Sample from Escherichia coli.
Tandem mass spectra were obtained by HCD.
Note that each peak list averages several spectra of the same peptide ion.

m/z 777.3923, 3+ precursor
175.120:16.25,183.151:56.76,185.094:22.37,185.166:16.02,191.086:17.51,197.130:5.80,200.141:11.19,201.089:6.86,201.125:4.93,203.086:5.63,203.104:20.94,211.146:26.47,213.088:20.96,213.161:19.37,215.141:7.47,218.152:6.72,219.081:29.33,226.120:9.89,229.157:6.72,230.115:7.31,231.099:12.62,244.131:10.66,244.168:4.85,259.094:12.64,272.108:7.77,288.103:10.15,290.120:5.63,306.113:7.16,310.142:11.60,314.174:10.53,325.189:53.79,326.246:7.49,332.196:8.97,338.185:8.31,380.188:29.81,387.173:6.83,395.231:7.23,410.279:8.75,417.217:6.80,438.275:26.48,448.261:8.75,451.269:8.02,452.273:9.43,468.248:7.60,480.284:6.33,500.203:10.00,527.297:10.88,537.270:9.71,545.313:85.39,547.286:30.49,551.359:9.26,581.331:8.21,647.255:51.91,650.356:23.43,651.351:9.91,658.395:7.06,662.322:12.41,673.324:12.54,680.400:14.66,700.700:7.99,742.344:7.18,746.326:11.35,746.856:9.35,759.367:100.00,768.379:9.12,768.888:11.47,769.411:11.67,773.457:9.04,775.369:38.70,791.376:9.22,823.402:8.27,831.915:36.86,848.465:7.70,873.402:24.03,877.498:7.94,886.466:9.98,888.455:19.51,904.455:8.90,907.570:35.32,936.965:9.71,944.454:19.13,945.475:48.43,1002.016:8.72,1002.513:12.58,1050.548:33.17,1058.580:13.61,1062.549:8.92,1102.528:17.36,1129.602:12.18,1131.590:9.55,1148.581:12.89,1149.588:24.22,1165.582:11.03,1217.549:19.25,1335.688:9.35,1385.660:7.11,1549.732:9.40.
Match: ETPINLLGFKDGTANPDSQNAK, probability 99%
Mods: none; Molecular formula: C100H160N28O36; Theoretical neutral mass: 2329.1550 Da; Order not fixed by the main ion series: E1-T2, G12-T13, S18-Q19, A21-K22
Interpreted peaks: 218.15 -> y2 | 332.20 -> y3 | 547.29 -> y5 | 662.32 -> y6 | 759.37 -> y7 | 380.19 -> y7(2+) | 873.40 -> y8 | 944.45 -> y9 | 1102.53 -> y11 | 1217.55 -> y12 | 673.32 -> y13(2+) | 746.86 -> y14(2+) | 1549.73 -> y15 | 775.37 -> y15(2+) | 831.92 -> y16(2+) | 888.46 -> y17(2+) | 945.48 -> y18(2+) | 1002.02 -> y19(2+) | 1050.55 -> y20(2+) | 700.70 -> y20(3+) | 231.10 -> b2 | 200.14 -> y2-H2O | 201.13 -> y2-NH3 | 742.34 -> y7-NH3 | 823.40 -> y16-NH3(2+) | 936.97 -> y18-NH3(2+) | 213.09 -> b2-H2O | 310.14 -> b3-H2O | 537.27 -> b5-H2O | 650.36 -> b6-H2O | 203.10 -> a2 | 1165.58 -> precursor(2+) | 230.12 -> int(GTA) | 325.19 -> int(PIN) | 438.28 -> int(PINL) | 551.36 -> int(PINLL) | 651.35 -> b6-H2O isotope | 1002.51 -> y19(2+) isotope